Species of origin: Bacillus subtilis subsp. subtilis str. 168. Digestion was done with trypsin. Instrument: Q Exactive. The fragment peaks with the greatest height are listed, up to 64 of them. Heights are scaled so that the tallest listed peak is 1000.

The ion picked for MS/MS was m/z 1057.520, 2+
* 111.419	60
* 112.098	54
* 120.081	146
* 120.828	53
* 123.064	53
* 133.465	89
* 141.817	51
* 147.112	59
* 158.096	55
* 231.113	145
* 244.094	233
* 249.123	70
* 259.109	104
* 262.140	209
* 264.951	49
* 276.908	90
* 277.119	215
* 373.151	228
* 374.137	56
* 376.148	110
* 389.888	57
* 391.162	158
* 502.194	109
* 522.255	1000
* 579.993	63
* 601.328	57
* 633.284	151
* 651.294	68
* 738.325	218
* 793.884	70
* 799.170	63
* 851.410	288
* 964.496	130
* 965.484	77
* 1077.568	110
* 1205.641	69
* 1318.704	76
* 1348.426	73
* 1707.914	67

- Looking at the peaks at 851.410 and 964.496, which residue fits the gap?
  Between the peaks lies a gap of 113.086, matching leucine or isoleucine (L/I), for which the residue mass is 113.084.

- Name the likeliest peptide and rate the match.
  EFNEFELQLLLSEPYDK (confidence 99%)

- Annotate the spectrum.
  y4 522.255 | y7 851.410 | NE internal 244.094 | b3-H2O 373.151 | y6 738.325 | b2 277.119 | y2 262.140 | b3 391.162 | y5-H2O 633.284 | imm. F 120.081 | y8 964.496 | y9 1077.568 | PYD internal 376.148 | b4-H2O 502.194 | b2-H2O 259.109 | y11 1318.704 | a2 249.123 | y10 1205.641 | y5 651.294 | y1 147.112 | b3-NH3 374.137

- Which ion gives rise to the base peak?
  Assignment for m/z 522.255: y4, i.e. the last 4 residues (PYDK), charge 1+.

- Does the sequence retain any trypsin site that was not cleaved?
  No site was missed.

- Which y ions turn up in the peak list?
  y1, y2, y4, y5, y6, y7, y8, y9, y10 and y11.

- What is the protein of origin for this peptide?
  Peptide chain release factor 2 (prfB, P28367), residues 108 to 124.